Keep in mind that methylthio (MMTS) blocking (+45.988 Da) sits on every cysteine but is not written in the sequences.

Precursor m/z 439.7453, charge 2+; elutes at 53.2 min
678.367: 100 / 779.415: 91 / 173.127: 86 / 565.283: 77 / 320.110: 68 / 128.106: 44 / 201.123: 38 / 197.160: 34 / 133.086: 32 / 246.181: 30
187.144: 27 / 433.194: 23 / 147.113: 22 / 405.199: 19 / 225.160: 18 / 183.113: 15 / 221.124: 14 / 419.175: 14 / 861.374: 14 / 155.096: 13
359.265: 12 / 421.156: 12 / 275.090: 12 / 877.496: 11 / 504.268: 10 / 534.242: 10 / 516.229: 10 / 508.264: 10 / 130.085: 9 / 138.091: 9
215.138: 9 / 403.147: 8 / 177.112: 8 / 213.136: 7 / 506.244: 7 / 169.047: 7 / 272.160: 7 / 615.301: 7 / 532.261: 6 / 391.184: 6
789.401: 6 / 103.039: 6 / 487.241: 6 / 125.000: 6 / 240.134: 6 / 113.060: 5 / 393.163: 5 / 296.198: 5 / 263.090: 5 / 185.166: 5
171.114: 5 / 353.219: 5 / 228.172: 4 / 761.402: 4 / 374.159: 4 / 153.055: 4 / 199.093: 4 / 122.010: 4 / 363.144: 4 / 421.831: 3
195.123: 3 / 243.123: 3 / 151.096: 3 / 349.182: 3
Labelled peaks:
- y1-NH3, 130.085
- y1, 147.113
- int. LG, 171.114
- a2, 173.127
- b2-H2O, 183.113
- int. TL-CO, 187.144
- b2, 201.123
- int. TL, 215.138
- y2-H2O, 228.172
- y2, 246.181
- int. CL, 263.090
- int. TLG, 272.160
- b3-H2O, 296.198
- int. LGC, 320.110
- b4-H2O, 353.219
- y3, 359.265
- int. GCLV, 419.175
- int. TLGC, 421.156
- int. LGCL, 433.194
- y4, 508.264
- y5, 565.283
- b6-H2O, 615.301
- y6, 678.367
- y7-H2O, 761.402
- y7, 779.415
Best hit: VTLGCLVK
Probability correct: 0.99
Modified residues: only the fixed ones; Monoisotopic mass: 877.4765 Da; Backbone bonds with an ion: 7 of 7; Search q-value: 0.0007; Observed mass: 877.476 Da; Residues whose order the peaks leave open: none

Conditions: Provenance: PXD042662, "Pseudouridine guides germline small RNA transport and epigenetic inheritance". This one is from Arabidopsis thaliana. Sample conditions: extract: anti-GFP immunoprecipitation. Proteins were digested with trypsin. Instrument of acquisition: Orbitrap Exploris 480.